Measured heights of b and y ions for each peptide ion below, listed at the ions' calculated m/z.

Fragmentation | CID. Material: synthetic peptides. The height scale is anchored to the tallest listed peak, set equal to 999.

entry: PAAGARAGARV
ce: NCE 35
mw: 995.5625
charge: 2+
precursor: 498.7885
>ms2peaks
[169.097,243] [b2]
[237.145,4] [y5++]
[240.134,128] [b3]
[262.651,2] [b6++]
[274.187,29] [y2]
[297.156,44] [b4]
[298.169,7] [b7++]
[315.196,5] [y6++]
[326.680,11] [b8++]
[345.224,18] [y3]
[350.714,20] [y7++]
[362.198,20] [b9++]
[368.193,55] [b5]
[379.225,50] [y8++]
[402.246,96] [y4]
[414.744,134] [y9++]
[440.249,999] [b10++]
[473.283,286] [y5]
[524.294,143] [b6]
[595.331,42] [b7]
[629.384,11] [y6]
[652.353,23] [b8]
[700.421,2] [y7]
[723.390,146] [b9]
[757.443,13] [y8]
[828.480,20] [y9]
[899.517,4] [y10]
$$$$

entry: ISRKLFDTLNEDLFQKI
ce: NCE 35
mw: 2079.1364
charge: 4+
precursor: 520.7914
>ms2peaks
[179.116,1] [b3++]
[194.631,4] [y3++]
[200.139,4] [b5+++]
[201.123,8] [b2]
[243.163,26] [b4++]
[249.162,7] [b6+++]
[260.197,44] [y2]
[268.166,85] [y4++]
[321.187,2] [b8+++]
[324.708,81] [y5++]
[357.224,9] [b3]
[358.882,12] [b9+++]
[373.240,12] [b6++]
[382.221,40] [y6++]
[388.255,172] [y3]
[396.896,22] [b10+++]
[430.753,88] [b7++]
[439.910,90] [b11+++]
[446.742,55] [y7++]
[478.253,351] [b12+++]
[481.277,40] [b8++]
[485.319,62] [b4]
[515.947,1] [b13+++]
[535.324,392] [y4]
[537.819,56] [b9++]
[560.306,10] [y9++]
[564.970,76] [b14+++]
[575.314,20] [y14+++]
[594.840,73] [b10++]
[598.404,18] [b5]
[610.830,10] [y10++]
[627.347,8] [y15+++]
[648.408,88] [y5]
[656.358,7] [y16+++]
[659.362,145] [b11++]
[668.343,15] [y11++]
[716.875,999] [b12++]
[745.472,8] [b6]
[763.435,30] [y6]
[773.417,320] [b13++]
[798.419,55] [y13++]
[846.951,31] [b14++]
[860.499,2] [b7]
[892.477,5] [y7]
[910.981,172] [b15++]
[940.517,1] [y15++]
[961.547,1] [b8]
[1006.520,1] [y8]
$$$$

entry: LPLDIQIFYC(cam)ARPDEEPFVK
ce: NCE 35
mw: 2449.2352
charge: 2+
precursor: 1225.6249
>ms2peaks
[393.250,12] [y3]
[439.255,94] [b4]
[490.302,321] [y4]
[552.339,52] [b5]
[594.306,2] [y10++]
[619.345,72] [y5]
[674.322,2] [y11++]
[680.398,158] [b6]
[745.895,13] [b12++]
[748.388,371] [y6]
[755.853,8] [y12++]
[793.482,75] [b7]
[794.421,28] [b13++]
[829.388,24] [y13++]
[851.935,20] [b14++]
[863.415,25] [y7]
[885.930,37] [y14++]
[916.456,14] [b15++]
[940.550,61] [b8]
[960.467,344] [y8]
[980.977,76] [b16++]
[1006.501,999] [y16++]
[1064.014,293] [y17++]
[1103.038,46] [b18++]
[1103.614,126] [b9]
[1116.568,183] [y9]
[1120.556,144] [y18++]
[1169.083,177] [y19++]
[1187.605,157] [y10]
[1263.644,28] [b10]
[1334.681,42] [b11]
[1347.636,277] [y11]
[1490.782,437] [b12]
[1510.699,360] [y12]
[1587.835,9] [b13]
[1657.768,527] [y13]
[1702.862,608] [b14]
[1770.852,235] [y14]
[1831.905,220] [b15]
[1898.911,132] [y15]
[1960.947,491] [b16]
$$$$

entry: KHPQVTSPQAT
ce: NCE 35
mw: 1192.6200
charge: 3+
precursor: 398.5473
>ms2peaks
[120.066,55] [y1]
[182.111,10] [b3++]
[191.103,69] [y2]
[246.140,58] [b4++]
[266.161,158] [b2]
[295.674,252] [b5++]
[319.161,9] [y3]
[346.198,248] [b6++]
[363.214,41] [b3]
[389.714,272] [b7++]
[416.214,18] [y4]
[491.272,100] [b4]
[502.270,861] [b9++]
[533.270,21] [y10++]
[537.788,999] [b10++]
[590.341,51] [b5]
[604.294,1] [y6]
[691.389,8] [b6]
[703.362,2] [y7]
[778.421,8] [b7]
[831.421,1] [y8]
[875.473,2] [b8]
$$$$

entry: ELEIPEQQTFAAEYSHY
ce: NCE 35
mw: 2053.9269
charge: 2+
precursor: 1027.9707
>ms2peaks
[319.140,9] [y2]
[372.177,86] [b3]
[406.172,12] [y3]
[485.261,64] [b4]
[544.738,1] [y9++]
[569.235,64] [y4]
[582.313,4] [b5]
[672.796,2] [y11++]
[698.278,73] [y5]
[711.356,9] [b6]
[769.315,77] [y6]
[839.415,21] [b7]
[840.352,100] [y7]
[842.386,240] [y14++]
[906.907,37] [y15++]
[937.434,23] [b16++]
[963.449,5] [y16++]
[967.473,25] [b8]
[987.421,56] [y8]
[1068.521,21] [b9]
[1088.468,72] [y9]
[1215.589,35] [b10]
[1216.527,76] [y10]
[1286.626,37] [b11]
[1344.585,41] [y11]
[1357.663,43] [b12]
[1473.628,16] [y12]
[1486.706,44] [b13]
[1570.681,999] [y13]
[1649.769,13] [b14]
[1683.765,30] [y14]
[1736.801,2] [b15]
[1812.807,4] [y15]
$$$$

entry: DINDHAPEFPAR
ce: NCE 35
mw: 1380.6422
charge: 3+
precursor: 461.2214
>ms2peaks
[172.108,18] [y3++]
[175.119,4] [y1]
[229.118,96] [b2]
[245.642,32] [y4++]
[246.156,32] [y2]
[298.127,1] [b5++]
[333.646,4] [b6++]
[343.161,141] [b3]
[343.209,141] [y3]
[358.690,54] [y6++]
[382.172,8] [b7++]
[394.208,7] [y7++]
[446.693,59] [b8++]
[490.277,61] [y4]
[520.228,118] [b9++]
[520.251,118] [y9++]
[568.754,88] [b10++]
[577.273,999] [y10++]
[595.247,4] [b5]
[604.273,1] [b11++]
[619.320,13] [y5]
[666.284,22] [b6]
[716.373,14] [y6]
[787.410,2] [y7]
[892.380,23] [b8]
[924.469,1] [y8]
[1039.448,6] [b9]
[1039.496,6] [y9]
[1136.501,1] [b10]
$$$$

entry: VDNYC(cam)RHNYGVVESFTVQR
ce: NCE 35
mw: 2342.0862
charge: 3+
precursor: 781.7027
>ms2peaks
[252.150,6] [y4++]
[303.178,18] [y2]
[325.685,2] [y5++]
[329.146,10] [b3]
[369.201,4] [y6++]
[402.246,34] [y3]
[433.722,11] [y7++]
[473.203,41] [b7++]
[483.256,9] [y8++]
[492.209,17] [b4]
[503.294,116] [y4]
[530.225,175] [b8++]
[532.790,4] [y9++]
[561.301,9] [y10++]
[611.757,205] [b9++]
[640.267,311] [b10++]
[642.833,12] [y11++]
[650.362,159] [y5]
[652.240,17] [b5]
[689.802,999] [b11++]
[737.394,400] [y6]
[739.336,579] [b12++]
[803.857,339] [b13++]
[808.341,31] [b6]
[846.434,57] [y14++]
[847.373,163] [b14++]
[866.437,543] [y7]
[920.907,55] [b15++]
[926.450,127] [y15++]
[945.400,86] [b7]
[965.505,633] [y8]
[971.431,56] [b16++]
[1007.981,84] [y16++]
[1020.965,37] [b17++]
[1059.443,25] [b8]
[1064.573,115] [y9]
[1065.003,115] [y17++]
[1084.995,65] [b18++]
[1121.595,285] [y10]
[1122.516,188] [y18++]
[1222.506,13] [b9]
[1279.527,10] [b10]
[1284.658,61] [y11]
[1378.596,26] [b11]
[1398.701,15] [y12]
[1477.664,6] [b12]
[1535.760,1] [y13]
$$$$

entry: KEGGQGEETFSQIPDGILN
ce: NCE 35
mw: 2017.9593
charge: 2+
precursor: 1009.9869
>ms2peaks
[315.166,1] [b3]
[359.229,1] [y3]
[372.188,3] [b4]
[416.250,4] [y4]
[500.246,5] [b5]
[531.277,2] [y5]
[532.238,1] [b10++]
[557.268,7] [b6]
[628.330,474] [y6]
[639.784,2] [b12++]
[686.310,30] [b7]
[696.326,11] [b13++]
[741.414,103] [y7]
[744.852,7] [b14++]
[802.365,14] [b15++]
[815.353,46] [b8]
[830.876,34] [b16++]
[869.473,51] [y8]
[887.418,220] [b17++]
[916.401,38] [b9]
[943.960,204] [b18++]
[956.505,65] [y9]
[1063.469,133] [b10]
[1103.573,23] [y10]
[1150.501,42] [b11]
[1204.621,18] [y11]
[1278.560,128] [b12]
[1333.663,12] [y12]
[1391.644,999] [b13]
[1462.706,2] [y13]
[1488.697,6] [b14]
[1519.728,11] [y14]
[1603.724,34] [b15]
[1647.786,2] [y15]
[1660.745,7] [b16]
[1704.807,2] [y16]
[1761.829,6] [y17]
[1773.829,6] [b17]
$$$$

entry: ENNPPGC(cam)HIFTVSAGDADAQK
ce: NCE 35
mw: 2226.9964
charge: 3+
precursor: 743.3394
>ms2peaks
[231.121,2] [y4++]
[244.093,41] [b2]
[266.640,1] [y5++]
[275.171,7] [y2]
[324.153,11] [y6++]
[346.208,29] [y3]
[358.136,48] [b3]
[388.183,16] [y8++]
[431.699,40] [y9++]
[453.680,4] [b8++]
[461.235,47] [y4]
[481.233,42] [y10++]
[510.222,16] [b9++]
[531.757,10] [y11++]
[532.273,101] [y5]
[552.241,12] [b5]
[583.756,56] [b10++]
[609.263,10] [b6]
[634.280,72] [b11++]
[647.299,131] [y6]
[661.833,26] [y13++]
[704.321,999] [y7]
[769.293,6] [b7]
[775.358,362] [y8]
[791.359,64] [b15++]
[810.378,31] [y15++]
[862.390,702] [y9]
[906.352,7] [b8]
[961.458,121] [y10]
[1019.436,13] [b9]
[1062.506,125] [y11]
[1166.505,10] [b10]
[1209.575,35] [y12]
[1267.552,8] [b11]
[1322.659,3] [y13]
[1366.621,9] [b12]
[1453.653,1] [b13]
[1524.690,1] [b14]
$$$$

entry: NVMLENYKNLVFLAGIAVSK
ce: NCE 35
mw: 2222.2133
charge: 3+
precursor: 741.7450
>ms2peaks
[214.119,2] [b2]
[234.145,45] [y2]
[259.171,1] [y5++]
[323.200,1] [y7++]
[333.213,129] [y3]
[345.159,14] [b3]
[379.742,4] [y8++]
[404.250,96] [y4]
[453.276,44] [y9++]
[458.243,20] [b4]
[496.747,5] [b8++]
[502.811,10] [y10++]
[517.334,114] [y5]
[553.769,39] [b9++]
[559.353,2] [y11++]
[574.356,855] [y6]
[587.286,34] [b5]
[610.311,176] [b10++]
[616.374,5] [y12++]
[645.393,410] [y7]
[659.845,244] [b11++]
[680.422,9] [y13++]
[701.329,15] [b6]
[733.379,90] [b12++]
[758.477,141] [y8]
[761.953,10] [y14++]
[789.921,571] [b13++]
[825.440,999] [b14++]
[853.950,308] [b15++]
[864.392,37] [b7]
[883.496,28] [y16++]
[905.545,454] [y9]
[910.492,297] [b16++]
[940.038,37] [y17++]
[946.011,648] [b17++]
[992.487,26] [b8]
[995.545,342] [b18++]
[1004.614,89] [y10]
[1005.558,157] [y18++]
[1039.061,98] [b19++]
[1106.530,34] [b9]
[1117.698,2] [y11]
[1219.614,41] [b10]
[1231.741,2] [y12]
[1318.682,55] [b11]
[1465.751,6] [b12]
[1522.899,3] [y14]
[1578.835,4] [b13]
[1649.872,1] [b14]
[1819.978,1] [b16]
[1891.015,1] [b17]
$$$$

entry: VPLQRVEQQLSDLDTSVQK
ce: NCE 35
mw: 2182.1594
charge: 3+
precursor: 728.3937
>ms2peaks
[231.140,4] [y4++]
[275.171,35] [y2]
[310.213,46] [b3]
[339.177,133] [y6++]
[347.224,15] [b6++]
[374.240,60] [y3]
[395.719,28] [y7++]
[438.271,28] [b4]
[453.232,39] [y8++]
[461.272,122] [y4]
[475.775,50] [b8++]
[539.804,512] [b9++]
[553.290,57] [y10++]
[562.320,228] [y5]
[594.372,126] [b5]
[596.346,422] [b10++]
[617.320,75] [y11++]
[677.346,470] [y6]
[681.349,64] [y12++]
[693.441,174] [b6]
[697.375,418] [b12++]
[790.430,257] [y7]
[811.431,205] [b14++]
[822.483,122] [b7]
[873.455,116] [y15++]
[905.457,470] [y8]
[905.471,470] [b16++]
[937.484,187] [y16++]
[950.542,154] [b8]
[955.005,40] [b17++]
[992.490,999] [y9]
[994.026,643] [y17++]
[1019.034,79] [b18++]
[1078.600,90] [b9]
[1105.573,169] [y10]
[1191.684,51] [b10]
[1233.632,32] [y11]
[1361.691,4] [y12]
[1393.743,2] [b12]
[1490.733,3] [y13]
[1506.828,2] [b13]
$$$$